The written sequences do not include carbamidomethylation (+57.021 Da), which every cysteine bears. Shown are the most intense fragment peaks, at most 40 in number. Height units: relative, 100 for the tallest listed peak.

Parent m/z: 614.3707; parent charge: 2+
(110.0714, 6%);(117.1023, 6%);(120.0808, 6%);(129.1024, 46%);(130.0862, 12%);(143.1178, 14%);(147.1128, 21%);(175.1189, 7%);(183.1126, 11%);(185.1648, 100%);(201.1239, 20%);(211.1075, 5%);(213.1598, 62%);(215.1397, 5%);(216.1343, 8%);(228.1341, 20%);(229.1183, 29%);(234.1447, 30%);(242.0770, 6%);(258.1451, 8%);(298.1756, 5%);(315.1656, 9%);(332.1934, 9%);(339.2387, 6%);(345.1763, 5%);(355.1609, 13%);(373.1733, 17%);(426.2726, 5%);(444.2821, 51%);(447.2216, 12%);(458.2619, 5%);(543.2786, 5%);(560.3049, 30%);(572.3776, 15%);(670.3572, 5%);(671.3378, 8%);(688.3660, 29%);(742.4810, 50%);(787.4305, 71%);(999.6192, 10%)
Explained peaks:
129.10,y1-18
130.09,y1-17
147.11,y1
201.12,a2
211.11,b2-18
216.13,y2-18
228.13,GIG internal
229.12,b2
234.14,y2
258.15,SGI internal
298.18,PIS internal
315.17,SGIG internal
339.24,IKP internal
345.18,a4
355.16,b4-18
373.17,b4
426.27,y4-18
444.28,y4
543.28,b6
572.38,y5
742.48,y7
999.62,y10
ID: LDSGIGIKPISK (confidence 0.99)
Mods: none
Chemical formula: C55H98N14O17
Matched intensity: 50%
Backbone bonds with an ion: 8 of 11
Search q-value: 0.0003
Precursor neutral mass: 1226.727 Da

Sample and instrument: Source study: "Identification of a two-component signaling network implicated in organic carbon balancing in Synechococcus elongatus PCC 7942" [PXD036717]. Sample origin: Synechococcus elongatus PCC 7942 = FACHB-805. Sample conditions: strain: PCC 7942; material: cells; genotype: sucrose export strain (CscB-SPS); extract: streptavidin-enriched biotinylated proteins; comparison: RpaA-APEX2 bait versus parent strain without fusion. Digestion was done with trypsin. MS instrument: Q Exactive. The software merged each recognised isotope cluster into one peak at charge 1.